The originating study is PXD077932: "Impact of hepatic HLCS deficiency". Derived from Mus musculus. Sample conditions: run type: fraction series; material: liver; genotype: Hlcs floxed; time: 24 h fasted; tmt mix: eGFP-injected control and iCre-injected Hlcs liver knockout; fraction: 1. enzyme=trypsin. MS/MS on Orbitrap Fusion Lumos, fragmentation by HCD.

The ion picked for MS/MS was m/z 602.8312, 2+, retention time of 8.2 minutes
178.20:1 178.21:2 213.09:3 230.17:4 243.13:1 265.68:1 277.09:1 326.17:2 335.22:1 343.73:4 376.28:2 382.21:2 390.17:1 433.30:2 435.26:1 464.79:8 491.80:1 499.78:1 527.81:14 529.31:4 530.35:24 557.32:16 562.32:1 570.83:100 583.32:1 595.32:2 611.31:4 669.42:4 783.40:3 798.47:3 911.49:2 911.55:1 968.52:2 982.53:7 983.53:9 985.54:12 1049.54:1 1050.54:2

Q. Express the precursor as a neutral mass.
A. Taking the proton mass 1.00728 off the m/z and then multiplying by 2 gives 1203.648 Da.

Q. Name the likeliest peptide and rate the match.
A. M[Oxidation]ELERPGK[TMT6plex]
Estimated confidence: very high, 99%

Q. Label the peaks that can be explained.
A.
- 376.28: y1
- 433.30: y2
- 530.35: y3
- 343.73: y4^2
- 464.79: y6^2
- 529.31: y7^2
- 277.09: b2
- 390.17: b3
- 669.42: y4-17
- 335.22: y4-17^2
- 798.47: y5-17
- 911.55: y6-17
- 213.09: b2-64
- 326.17: b3-64
- 611.31: b5-64
- 570.83: precursor-64^2
- 230.17: cleaved tag

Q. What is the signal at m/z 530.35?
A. That peak, m/z 530.35, is y3: the last 3 residues (PGK), charge 1+.

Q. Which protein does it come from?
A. Fibrinogen alpha chain (Fga, E9PV24), residues 260 to 267 (not unique: other genes encoding it, 1).